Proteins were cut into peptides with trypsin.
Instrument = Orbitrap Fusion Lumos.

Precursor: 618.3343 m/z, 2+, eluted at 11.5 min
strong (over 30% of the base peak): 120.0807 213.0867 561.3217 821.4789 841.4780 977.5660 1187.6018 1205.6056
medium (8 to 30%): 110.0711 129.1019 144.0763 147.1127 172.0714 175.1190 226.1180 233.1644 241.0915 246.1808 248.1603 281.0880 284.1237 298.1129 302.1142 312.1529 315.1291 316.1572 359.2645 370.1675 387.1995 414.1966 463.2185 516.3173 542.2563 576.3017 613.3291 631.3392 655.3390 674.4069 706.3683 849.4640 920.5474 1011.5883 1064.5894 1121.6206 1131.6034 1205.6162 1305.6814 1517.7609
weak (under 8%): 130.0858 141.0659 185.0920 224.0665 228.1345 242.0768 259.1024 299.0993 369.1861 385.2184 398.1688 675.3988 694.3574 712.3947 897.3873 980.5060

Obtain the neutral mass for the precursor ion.
The m/z less the proton mass (1.00728), all multiplied by 2, is 1234.654 Da.

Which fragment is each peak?
120.0807 (imm. F); 129.1019 (y1-H2O); 130.0858 (y1-NH3); 144.0763 (a2); 147.1127 (y1); 172.0714 (b2); 241.0915 (b3-H2O); 242.0768 (b3-NH3); 246.1808 (y2); 259.1024 (b3); 298.1129 (b4-H2O); 299.0993 (b4-NH3); 359.2645 (y3); 398.1688 (b5-NH3); 463.2185 (internal-FISD); 561.3217 (y5); 674.4069 (y6); 821.4789 (y7); 920.5474 (y8); 977.5660 (y9); 1064.5894 (y10); 1121.6206 (y11)

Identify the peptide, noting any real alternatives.
NGSGVFISDIVK
Probability: 99%